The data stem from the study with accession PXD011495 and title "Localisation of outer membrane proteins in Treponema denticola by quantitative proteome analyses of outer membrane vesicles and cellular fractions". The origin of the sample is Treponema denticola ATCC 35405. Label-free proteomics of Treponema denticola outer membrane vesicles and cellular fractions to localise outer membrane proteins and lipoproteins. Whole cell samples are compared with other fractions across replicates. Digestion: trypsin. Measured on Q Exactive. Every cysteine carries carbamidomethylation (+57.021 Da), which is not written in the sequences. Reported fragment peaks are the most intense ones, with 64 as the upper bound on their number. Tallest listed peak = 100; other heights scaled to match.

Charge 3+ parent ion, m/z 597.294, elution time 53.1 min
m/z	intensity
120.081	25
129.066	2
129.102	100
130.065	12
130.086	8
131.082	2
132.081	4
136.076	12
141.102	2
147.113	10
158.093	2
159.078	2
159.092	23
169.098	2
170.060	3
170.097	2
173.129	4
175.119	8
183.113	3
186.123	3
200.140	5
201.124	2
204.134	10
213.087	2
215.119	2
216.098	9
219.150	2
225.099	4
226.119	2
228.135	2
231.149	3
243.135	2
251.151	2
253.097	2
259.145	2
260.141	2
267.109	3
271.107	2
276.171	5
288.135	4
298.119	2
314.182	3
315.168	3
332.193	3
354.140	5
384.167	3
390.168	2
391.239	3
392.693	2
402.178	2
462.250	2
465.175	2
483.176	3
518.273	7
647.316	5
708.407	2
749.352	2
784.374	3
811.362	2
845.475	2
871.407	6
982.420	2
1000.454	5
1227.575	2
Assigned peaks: 147.113 -> y1+ +K; 204.134 -> y2+ +G; 332.193 -> y3+ +Q; 518.273 -> y4+ +W; 647.316 -> y5+ +E; 784.374 -> y6+ +H; 392.693 -> y6++; 871.407 -> y7+ +S; 1000.454 -> y8+ +E; 1227.575 -> y10+ +NI; 276.171 -> b2+ +FK; 462.250 -> b3+ +W; 129.102 -> y1-H2O+; 130.086 -> y1-NH3+; 186.123 -> y2-H2O+; 314.182 -> y3-H2O+; 315.168 -> y3-NH3+; 259.145 -> b2-NH3+; 354.140 -> int ESH; 384.167 -> int WTN-H2O; 402.178 -> int WTN; 120.081 -> imm F; 159.092 -> imm W
ID: FKWTNIESHEWQGK
Estimated probability: 0.99
Other contenders: -
Mods: none
Elemental formula: C83H116N22O23
Share of listed intensity explained: 64%
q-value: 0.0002
Taxon: Treponema denticola
Observed mass: 1788.860 Da
Order not fixed by the main ion series: F1-K2, N5-I6